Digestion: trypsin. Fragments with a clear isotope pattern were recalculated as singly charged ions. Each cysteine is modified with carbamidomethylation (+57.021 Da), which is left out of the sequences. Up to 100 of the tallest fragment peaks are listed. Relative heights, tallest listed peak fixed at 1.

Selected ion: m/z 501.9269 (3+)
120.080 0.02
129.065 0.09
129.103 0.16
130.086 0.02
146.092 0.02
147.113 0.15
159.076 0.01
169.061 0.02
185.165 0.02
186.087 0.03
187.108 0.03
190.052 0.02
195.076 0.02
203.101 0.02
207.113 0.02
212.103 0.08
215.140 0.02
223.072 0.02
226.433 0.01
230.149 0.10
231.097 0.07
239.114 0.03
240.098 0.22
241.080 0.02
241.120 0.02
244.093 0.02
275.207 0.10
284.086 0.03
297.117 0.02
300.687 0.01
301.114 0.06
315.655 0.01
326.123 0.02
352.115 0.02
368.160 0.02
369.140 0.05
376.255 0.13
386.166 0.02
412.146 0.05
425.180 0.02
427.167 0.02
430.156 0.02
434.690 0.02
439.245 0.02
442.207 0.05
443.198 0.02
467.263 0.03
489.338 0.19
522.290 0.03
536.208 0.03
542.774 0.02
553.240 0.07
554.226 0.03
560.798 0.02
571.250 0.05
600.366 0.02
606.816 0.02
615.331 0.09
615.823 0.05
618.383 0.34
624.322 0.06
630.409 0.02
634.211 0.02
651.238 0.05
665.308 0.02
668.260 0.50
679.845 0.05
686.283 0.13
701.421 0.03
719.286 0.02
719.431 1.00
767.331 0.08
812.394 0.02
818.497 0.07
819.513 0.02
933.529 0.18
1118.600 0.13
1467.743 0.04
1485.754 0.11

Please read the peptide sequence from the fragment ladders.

Precursor m/z 501.9269, charge 3+, neutral mass 1502.759 Da.

y ladder from the C-terminus, baseline water + proton = 19.018:
y1 147.113: +128.095 = K
y2 275.207: +128.094 = K
y3 376.255: +101.048 = T
y4 489.338: +113.083 = L/I
y5 618.383: +129.045 = E
y6 719.431: +101.048 = T
y7 818.497: +99.066 = V
y8 933.529: +115.032 = D
y10 1118.600: +185.071 = possibly A + N, or G + Q
Remainder from the last y ion to MH+: 385.17 = an unread stretch

From the N-terminus, the b series, with one proton (1.007) as its origin:
b? 386.166: +385.159 = an unread stretch
b? 571.250: +185.084 = possibly A + N, or G + Q
b? 686.283: +115.033 = D

Partial sequence: <gap 385.159><gap 185.084>DVTELTKK. Each L may be isoleucine.

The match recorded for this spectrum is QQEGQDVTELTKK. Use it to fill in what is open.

QQE accounts for the 385.159 gap (calc. 385.160).
GQ accounts for the 185.084 gap (calc. 185.080).
Whole peptide: calculated 1502.758 Da, measured 1502.759.

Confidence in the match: firm, 99%
Fragment ions:
  147.113 y1
  275.207 y2
  376.255 y3
  489.338 y4
  618.383 y5
  719.431 y6
  818.497 y7
  933.529 y8
  467.263 y8^2
  1118.600 y10
  624.322 y11^2
  386.166 b3
  571.250 b5
  686.283 b6
  129.103 y1-18
  130.086 y1-17
  600.366 y5-18
  300.687 y5-18^2
  701.421 y6-18
  522.290 y9-18^2
  615.331 y11-18^2
  615.823 y11-17^2
  679.845 y12-17^2
  239.114 b2-18
  240.098 b2-17
  368.160 b3-18
  369.140 b3-17
  425.180 b4-18
  553.240 b5-18
  554.226 b5-17
  668.260 b6-18
  767.331 b7-18
  186.087 int. GQ
  203.101 int. TE-28
  215.140 int. LT
  230.149 int. TK
  231.097 int. TE
  244.093 int. QD
  301.114 int. GQD
  430.156 int. EGQD